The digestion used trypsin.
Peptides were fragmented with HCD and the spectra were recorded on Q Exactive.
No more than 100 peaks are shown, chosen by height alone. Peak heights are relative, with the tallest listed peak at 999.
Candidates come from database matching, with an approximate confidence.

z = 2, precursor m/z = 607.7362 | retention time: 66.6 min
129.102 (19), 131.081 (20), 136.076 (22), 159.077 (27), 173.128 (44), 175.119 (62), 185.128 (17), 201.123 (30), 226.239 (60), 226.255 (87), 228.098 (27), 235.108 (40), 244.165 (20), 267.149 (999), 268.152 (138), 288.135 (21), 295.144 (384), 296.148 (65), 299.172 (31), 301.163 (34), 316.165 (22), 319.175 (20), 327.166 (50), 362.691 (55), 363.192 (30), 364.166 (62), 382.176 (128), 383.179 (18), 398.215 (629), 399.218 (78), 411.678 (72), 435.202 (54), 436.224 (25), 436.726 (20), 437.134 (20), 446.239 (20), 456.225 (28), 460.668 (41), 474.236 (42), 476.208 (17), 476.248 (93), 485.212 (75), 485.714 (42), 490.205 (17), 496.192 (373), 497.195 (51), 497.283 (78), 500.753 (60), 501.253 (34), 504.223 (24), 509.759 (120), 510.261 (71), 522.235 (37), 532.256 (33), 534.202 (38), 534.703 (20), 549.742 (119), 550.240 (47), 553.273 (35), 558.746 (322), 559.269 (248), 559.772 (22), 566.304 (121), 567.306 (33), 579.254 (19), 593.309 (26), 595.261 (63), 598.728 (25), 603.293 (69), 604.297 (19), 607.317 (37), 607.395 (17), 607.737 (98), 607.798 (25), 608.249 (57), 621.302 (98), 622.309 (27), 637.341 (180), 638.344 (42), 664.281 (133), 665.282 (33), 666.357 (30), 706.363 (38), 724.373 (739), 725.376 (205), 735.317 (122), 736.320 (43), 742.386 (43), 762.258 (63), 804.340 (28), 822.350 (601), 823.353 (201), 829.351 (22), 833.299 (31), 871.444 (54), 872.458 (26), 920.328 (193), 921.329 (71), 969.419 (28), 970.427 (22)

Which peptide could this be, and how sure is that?
FFSAS(ph)VPGS(ph)R - near certain

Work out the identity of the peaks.
int SA-CO = 131.081; int SA = 159.077; y1 = 175.119; int FS = 235.108; a2 = 267.149; a2 isotope = 268.152; b2 = 295.144; b2 isotope = 296.148; y3-H3PO4 = 301.163; b3-H2O = 364.166; b3 = 382.176; b3 isotope = 383.179; y4-H3PO4 = 398.215; y4-H3PO4 isotope = 399.218; y8-H3PO4++ = 411.678; b4-H2O = 435.202; y8++ = 460.668; y9-H3PO4++ = 485.212; y9-H3PO4++ isotope = 485.714; y4 = 496.192; y4 isotope = 497.195; y5-H3PO4 = 497.283; b5-H3PO4 = 522.235; y9++ = 534.202; y9++ isotope = 534.703; prec-H3PO4++ = 558.746; y5 = 595.261; prec-H2O++ = 598.728; prec++ = 607.737; b6-H3PO4 = 621.302; b6-H3PO4 isotope = 622.309; y6-H3PO4 = 664.281; y6-H3PO4 isotope = 665.282; y7-H3PO4 = 735.317; y7-H3PO4 isotope = 736.320; y6 = 762.258; y8-H3PO4 = 822.350; y8-H3PO4 isotope = 823.353; y7 = 833.299; y8 = 920.328; y8 isotope = 921.329; y9-H3PO4 = 969.419; y9-H3PO4 isotope = 970.427

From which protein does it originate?
Regulator of chromosome condensation (RCC1) family with FYVE zinc finger domain-containing protein (At5g19420, F4K148), residues 854 to 863 (shared; other genes: 8).

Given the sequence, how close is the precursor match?
A theoretical m/z of 607.7358 puts the error at +0.7 ppm.